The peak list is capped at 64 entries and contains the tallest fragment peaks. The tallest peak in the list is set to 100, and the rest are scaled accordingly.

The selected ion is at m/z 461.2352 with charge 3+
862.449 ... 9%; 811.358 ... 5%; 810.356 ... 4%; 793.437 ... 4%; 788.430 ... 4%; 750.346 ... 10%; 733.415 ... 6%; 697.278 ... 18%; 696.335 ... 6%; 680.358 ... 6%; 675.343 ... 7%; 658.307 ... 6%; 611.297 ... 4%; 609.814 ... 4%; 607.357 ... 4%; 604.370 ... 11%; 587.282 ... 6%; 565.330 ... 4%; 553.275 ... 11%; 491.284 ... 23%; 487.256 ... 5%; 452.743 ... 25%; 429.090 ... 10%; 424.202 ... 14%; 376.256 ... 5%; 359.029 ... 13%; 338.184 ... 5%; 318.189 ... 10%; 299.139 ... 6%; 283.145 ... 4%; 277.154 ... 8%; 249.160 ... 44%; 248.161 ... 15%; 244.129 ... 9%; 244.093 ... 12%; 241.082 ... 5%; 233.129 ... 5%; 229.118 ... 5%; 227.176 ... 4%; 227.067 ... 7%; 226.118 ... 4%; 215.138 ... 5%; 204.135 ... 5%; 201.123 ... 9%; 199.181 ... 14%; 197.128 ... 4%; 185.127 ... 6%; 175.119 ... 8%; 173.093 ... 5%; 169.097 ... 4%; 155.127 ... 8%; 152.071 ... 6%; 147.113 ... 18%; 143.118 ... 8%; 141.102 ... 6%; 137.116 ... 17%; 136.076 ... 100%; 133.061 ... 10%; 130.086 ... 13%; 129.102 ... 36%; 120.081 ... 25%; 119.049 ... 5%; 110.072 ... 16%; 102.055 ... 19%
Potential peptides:
  YIDQEELN[+0.9840]KTK, probability 0.99
Modified residues: deamidation on N8
Elemental formula: C60H96N14O23
Matched intensity: 45%
Bonds covered: 9 of 10
Measured neutral mass: 1380.684 Da
Stretches of unproven order: D3-Q4
Fragment assignments:
862.449 ... 9% (y7); 811.358 ... 5% (?); 810.356 ... 4% (?); 793.437 ... 4% (?); 788.430 ... 4% (?); 750.346 ... 10% (?); 733.415 ... 6% (y6); 697.278 ... 18% (?); 696.335 ... 6% (?); 680.358 ... 6% (?); 675.343 ... 7% (?); 658.307 ... 6% (?); 611.297 ... 4% (?); 609.814 ... 4% (y10^2); 607.357 ... 4% (?); 604.370 ... 11% (y5); 587.282 ... 6% (?); 565.330 ... 4% (?); 553.275 ... 11% (y9^2); 491.284 ... 23% (y4); 487.256 ... 5% (?); 452.743 ... 25% (?); 429.090 ... 10% (?); 424.202 ... 14% (?); 376.256 ... 5% (y3); 359.029 ... 13% (?); 338.184 ... 5% (?); 318.189 ... 10% (?); 299.139 ... 6% (?); 283.145 ... 4% (?); 277.154 ... 8% (b2); 249.160 ... 44% (a2); 248.161 ... 15% (y2); 244.129 ... 9% (?); 244.093 ... 12% (?); 241.082 ... 5% (?); 233.129 ... 5% (?); 229.118 ... 5% (?); 227.176 ... 4% (?); 227.067 ... 7% (?); 226.118 ... 4% (?); 215.138 ... 5% (?); 204.135 ... 5% (?); 201.123 ... 9% (?); 199.181 ... 14% (?); 197.128 ... 4% (?); 185.127 ... 6% (?); 175.119 ... 8% (?); 173.093 ... 5% (?); 169.097 ... 4% (?); 155.127 ... 8% (?); 152.071 ... 6% (?); 147.113 ... 18% (y1); 143.118 ... 8% (?); 141.102 ... 6% (?); 137.116 ... 17% (?); 136.076 ... 100% (imm. Y); 133.061 ... 10% (?); 130.086 ... 13% (y1-17); 129.102 ... 36% (y1-18); 120.081 ... 25% (?); 119.049 ... 5% (?); 110.072 ... 16% (?); 102.055 ... 19% (imm. E)

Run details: Biological source: Homo sapiens. Sample conditions: material: prostate tissue (FFPE radical prostatectomy); extract: whole cell protein extract, SAX fractionated; method: Super-SILAC spike-in reference, Q Exactive. The proteins had been digested by trypsin. Ion dissociation was performed by HCD.